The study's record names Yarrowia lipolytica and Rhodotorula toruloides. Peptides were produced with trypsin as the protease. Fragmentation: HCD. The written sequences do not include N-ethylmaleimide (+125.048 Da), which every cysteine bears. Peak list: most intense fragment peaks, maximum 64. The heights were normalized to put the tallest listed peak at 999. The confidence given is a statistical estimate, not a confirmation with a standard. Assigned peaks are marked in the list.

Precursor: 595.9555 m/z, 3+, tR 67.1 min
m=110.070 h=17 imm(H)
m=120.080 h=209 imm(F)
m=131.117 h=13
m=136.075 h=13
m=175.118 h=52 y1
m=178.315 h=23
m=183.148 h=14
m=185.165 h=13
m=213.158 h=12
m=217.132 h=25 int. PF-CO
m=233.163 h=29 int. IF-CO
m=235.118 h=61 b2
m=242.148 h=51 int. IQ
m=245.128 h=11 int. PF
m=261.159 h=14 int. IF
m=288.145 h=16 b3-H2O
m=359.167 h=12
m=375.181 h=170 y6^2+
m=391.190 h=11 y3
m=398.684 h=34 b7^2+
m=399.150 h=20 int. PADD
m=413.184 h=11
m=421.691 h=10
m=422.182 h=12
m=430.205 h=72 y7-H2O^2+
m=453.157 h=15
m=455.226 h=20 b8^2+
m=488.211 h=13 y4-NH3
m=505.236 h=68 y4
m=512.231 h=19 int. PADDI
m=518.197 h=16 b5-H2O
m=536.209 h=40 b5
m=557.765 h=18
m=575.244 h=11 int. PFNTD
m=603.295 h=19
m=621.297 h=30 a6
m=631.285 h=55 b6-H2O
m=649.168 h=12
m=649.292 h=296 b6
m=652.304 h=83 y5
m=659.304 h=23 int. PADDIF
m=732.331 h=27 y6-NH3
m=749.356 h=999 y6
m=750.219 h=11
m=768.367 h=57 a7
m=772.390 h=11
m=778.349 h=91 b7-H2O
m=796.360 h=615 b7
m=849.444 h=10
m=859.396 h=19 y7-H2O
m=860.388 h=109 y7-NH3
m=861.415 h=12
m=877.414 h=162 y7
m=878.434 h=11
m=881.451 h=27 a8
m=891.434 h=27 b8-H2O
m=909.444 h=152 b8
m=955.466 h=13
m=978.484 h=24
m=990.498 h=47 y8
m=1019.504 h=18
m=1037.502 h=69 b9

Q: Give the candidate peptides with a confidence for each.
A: {"HPADDIFIQPFNTDR": "99%"}

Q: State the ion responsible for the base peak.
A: The peak at m/z 749.356 comes from y6, that is, the last 6 residues (PFNTDR), charge 1+.